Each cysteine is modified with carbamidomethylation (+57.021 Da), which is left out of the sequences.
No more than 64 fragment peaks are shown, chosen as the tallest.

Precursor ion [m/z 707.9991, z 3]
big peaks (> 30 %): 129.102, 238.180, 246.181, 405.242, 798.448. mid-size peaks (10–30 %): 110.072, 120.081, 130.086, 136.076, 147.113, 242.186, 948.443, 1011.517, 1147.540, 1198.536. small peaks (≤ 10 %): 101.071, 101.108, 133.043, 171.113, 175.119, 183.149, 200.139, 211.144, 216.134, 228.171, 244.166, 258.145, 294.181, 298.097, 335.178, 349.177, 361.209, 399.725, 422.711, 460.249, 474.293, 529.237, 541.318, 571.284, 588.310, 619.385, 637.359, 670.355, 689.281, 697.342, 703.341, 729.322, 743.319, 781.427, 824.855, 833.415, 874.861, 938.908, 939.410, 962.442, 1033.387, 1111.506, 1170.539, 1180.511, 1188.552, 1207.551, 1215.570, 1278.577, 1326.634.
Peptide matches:
* KAISCHFASADCHYIDVK (0.99)
Mods: only the fixed ones
Molecular formula: C92H140N26O28S2
Calculated mass: 2120.9772 Da
Backbone bonds with an ion: 10 of 17
Species: Homo sapiens
Assigned peaks: a(1) at 101.108, imm. H at 110.072, imm. F at 120.081, y(1)-H2O at 129.102, y(1)-NH3 at 130.086, imm. C(cam) at 133.043, imm. Y at 136.076, y(1) at 147.113, b(2) at 200.139, y(2)-H2O at 228.171, y(2) at 246.181, b(6) 2+ at 349.177, y(3) at 361.209, b(7) 2+ at 422.711, y(4) at 474.293, y(5) at 637.359, b(6) at 697.342, b(13) 2+ at 743.319, b(14) 2+ at 824.855, b(16) 2+ at 938.908, b(16) 2+ isotope at 939.410, b(11)-H2O at 1170.539, b(11) at 1188.552, y(10) at 1207.551, y(11) at 1278.577

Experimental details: The biological material was derived from Homo sapiens. Sample details: material: liver tissue; method: LC-MS/MS, Q Exactive HF. The digestion used trypsin. Ions fragmented via HCD.